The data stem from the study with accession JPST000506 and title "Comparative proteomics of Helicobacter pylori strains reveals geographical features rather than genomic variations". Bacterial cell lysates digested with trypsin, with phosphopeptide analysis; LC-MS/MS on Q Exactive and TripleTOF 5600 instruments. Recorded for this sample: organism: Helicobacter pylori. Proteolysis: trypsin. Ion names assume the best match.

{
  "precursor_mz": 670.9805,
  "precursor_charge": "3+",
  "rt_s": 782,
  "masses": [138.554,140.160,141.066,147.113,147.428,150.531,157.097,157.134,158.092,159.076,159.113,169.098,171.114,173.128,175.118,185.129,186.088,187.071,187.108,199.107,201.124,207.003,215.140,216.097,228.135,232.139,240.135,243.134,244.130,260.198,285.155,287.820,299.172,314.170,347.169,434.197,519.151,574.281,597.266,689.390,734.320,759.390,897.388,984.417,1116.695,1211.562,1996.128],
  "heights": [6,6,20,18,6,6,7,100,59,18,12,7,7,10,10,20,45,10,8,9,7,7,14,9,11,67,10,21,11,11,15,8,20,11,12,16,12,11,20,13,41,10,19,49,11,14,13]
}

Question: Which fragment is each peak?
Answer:
y1 +R: 175.118
y2 +G: 232.139
y3 +N[Deamidated]: 347.169
y4 +S: 434.197
y5 +Y: 597.266
y6 +H: 734.320
y7 +Y: 897.388
y8 +S: 984.417
y10 +NL: 1211.562
b2 +NA: 186.088
b3 +L: 299.172
a2: 158.092
internal AL-CO: 157.134
internal GL: 171.114
internal LS-CO: 173.128
internal AL: 185.129
internal LS: 201.124
internal LE-CO: 215.140
internal LN: 228.135
internal LE: 243.134
internal GLN: 285.155
internal ALE: 314.170

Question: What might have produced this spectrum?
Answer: NALEAMGLNLSYHYSN[Deamidated]GR
Chance of being right: 0.99

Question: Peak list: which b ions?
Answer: b2 and b3.

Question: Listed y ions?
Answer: y1, y2, y3, y4, y5, y6, y7, y8 and y10.

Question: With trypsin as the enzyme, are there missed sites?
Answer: No missed cleavages.